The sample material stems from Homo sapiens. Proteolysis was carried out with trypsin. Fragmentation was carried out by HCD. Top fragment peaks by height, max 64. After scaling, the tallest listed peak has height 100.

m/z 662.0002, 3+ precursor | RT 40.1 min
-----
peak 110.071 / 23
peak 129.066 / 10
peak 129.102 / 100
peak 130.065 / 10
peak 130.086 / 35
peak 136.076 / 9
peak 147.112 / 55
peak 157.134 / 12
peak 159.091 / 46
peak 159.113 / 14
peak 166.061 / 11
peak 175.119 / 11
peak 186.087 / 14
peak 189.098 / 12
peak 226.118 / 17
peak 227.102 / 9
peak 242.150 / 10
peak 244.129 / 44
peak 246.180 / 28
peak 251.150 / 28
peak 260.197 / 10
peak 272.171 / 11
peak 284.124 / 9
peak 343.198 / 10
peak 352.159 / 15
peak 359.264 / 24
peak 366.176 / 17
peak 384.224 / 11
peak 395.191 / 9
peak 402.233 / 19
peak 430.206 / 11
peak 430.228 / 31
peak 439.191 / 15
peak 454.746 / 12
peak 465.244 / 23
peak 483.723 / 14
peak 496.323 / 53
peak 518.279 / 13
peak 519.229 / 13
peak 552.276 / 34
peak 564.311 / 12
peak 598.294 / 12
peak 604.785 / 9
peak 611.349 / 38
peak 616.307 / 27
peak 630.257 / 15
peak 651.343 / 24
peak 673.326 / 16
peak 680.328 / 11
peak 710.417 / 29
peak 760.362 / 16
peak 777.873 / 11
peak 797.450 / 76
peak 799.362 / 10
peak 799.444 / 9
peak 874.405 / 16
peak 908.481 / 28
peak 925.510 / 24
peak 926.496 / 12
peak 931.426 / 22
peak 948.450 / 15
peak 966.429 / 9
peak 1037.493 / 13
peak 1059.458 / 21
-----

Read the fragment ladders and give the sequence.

Charge 3+ and m/z 662.0002 put the neutral mass of the precursor at 1982.979 Da.

y series from the C-terminal end, starting value H2O + H+ (19.018):
y1 147.112: +128.094 = K
y2 246.180: +99.068 = V
y3 359.264: +113.084 = L/I
y4 496.323: +137.059 = H
y5 611.349: +115.026 = a mass that would fit D
y6 710.417: +99.068 = V
y7 797.450: +87.033 = S
y8 925.510: +128.060 = Q
Last y ion to whole peptide (MH+): 1058.48 = residues not identified by this step

b series read N-terminus first; origin at a proton (1.007):
b2 244.129: +243.122 = maybe D + K, or R + S; order not shown
b 430.228: +186.099 = maybe W, or S + V; order not shown
b 616.307: +186.079 = W
b 673.326: +57.019 = G
b 760.362: +87.036 = S
b 874.405: +114.043 = a mass that would fit N, or G + G
b 931.426: +57.021 = G

Given the precursor mass, the b ion at 931.426 and the y ion at 925.510 break bonds that are 128.06 apart: Q

Combined: [243.122 Da][186.099 Da]WGS[114.043 Da]GQQSV[115.026 Da]HLVK. These steps give only the mass of each gap. L is written for L/I.

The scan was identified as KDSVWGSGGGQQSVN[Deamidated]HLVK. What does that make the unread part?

The gap of 243.122 is KD, calculated 243.122.
The gap of 186.099 is SV, calculated 186.100.
The gap of 114.043 is GG, calculated 114.043.
The gap of 115.026 is N[Deamidated], calculated 115.027.
Total: 1982.981 Da calculated, 1982.979 Da from the precursor.

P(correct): 98%
Identified fragments: y1 +K 147.112 | y2 +V 246.180 | y3 +L 359.264 | y4 +H 496.323 | y5 +N[Deamidated] 611.349 | y6 +V 710.417 | y7 +S 797.450 | y8 +Q 925.510 | b2 +KD 244.129 | b4 +SV 430.228 | b5 +W 616.307 | b6 +G 673.326 | b7 +S 760.362 | b9 +GG 874.405 | b10 +G 931.426 | y1-H2O 129.102 | y1-NH3 130.086 | y8-NH3 908.481 | y8-NH3++ 454.746 | y9-H2O++ 518.279 | b2-H2O 226.118 | b2-NH3 227.102 | b5-H2O 598.294 | a4 402.233 | internal GQ 186.087 | internal HL 251.150 | internal VN[Deamidated]H 352.159 | internal N[Deamidated]HL 366.176 | internal SVWG 430.206 | internal SVN[Deamidated]H 439.191 | internal VN[Deamidated]HL 465.244 | immonium H 110.071 | immonium W 159.091